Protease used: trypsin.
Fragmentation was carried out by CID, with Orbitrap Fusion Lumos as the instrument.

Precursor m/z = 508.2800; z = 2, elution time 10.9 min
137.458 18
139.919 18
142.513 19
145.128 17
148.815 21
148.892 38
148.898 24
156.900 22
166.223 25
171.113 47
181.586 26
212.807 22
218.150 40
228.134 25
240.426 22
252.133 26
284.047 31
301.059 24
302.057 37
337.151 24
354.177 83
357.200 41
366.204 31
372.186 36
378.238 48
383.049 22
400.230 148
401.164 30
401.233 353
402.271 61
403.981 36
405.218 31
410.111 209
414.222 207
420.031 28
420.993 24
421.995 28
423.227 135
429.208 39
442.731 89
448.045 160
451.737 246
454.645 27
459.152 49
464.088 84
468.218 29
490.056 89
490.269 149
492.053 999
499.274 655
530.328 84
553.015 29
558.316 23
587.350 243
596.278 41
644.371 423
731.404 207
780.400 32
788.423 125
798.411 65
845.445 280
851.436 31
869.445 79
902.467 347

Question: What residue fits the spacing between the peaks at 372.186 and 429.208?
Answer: A gap of 57.022 fits glycine (G), residue mass 57.021.

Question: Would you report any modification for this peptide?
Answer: Yes. On the peptide: propionylation on K10.

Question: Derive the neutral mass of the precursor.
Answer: The calculation (m/z − 1.00728) × 2 returns 1014.545 Da.

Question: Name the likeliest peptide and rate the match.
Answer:
* IGGGSGGGAK[Propionyl]AK | good

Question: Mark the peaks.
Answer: 171.113 -> b(2) | 218.150 -> y(2) | 228.134 -> b(3) | 354.177 -> b(5)-H2O | 357.200 -> y(8)-H2O++ | 366.204 -> y(8)++ | 372.186 -> b(5) | 402.271 -> y(3) | 414.222 -> y(10)-H2O++ | 423.227 -> y(10)++ | 429.208 -> b(6) | 442.731 -> y(11)-H2O++ | 451.737 -> y(11)++ | 468.218 -> b(7)-H2O | 499.274 -> precursor-H2O++ | 530.328 -> y(5) | 587.350 -> y(6) | 596.278 -> b(9)-H2O | 644.371 -> y(7) | 731.404 -> y(8) | 780.400 -> b(10)-H2O | 788.423 -> y(9) | 798.411 -> b(10) | 845.445 -> y(10) | 851.436 -> b(11)-H2O | 869.445 -> b(11) | 902.467 -> y(11)

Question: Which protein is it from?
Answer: DUF5679 domain-containing protein (NVIE_005420, A0A060HME1, Nitrososphaera viennensis), residues 45 to 56.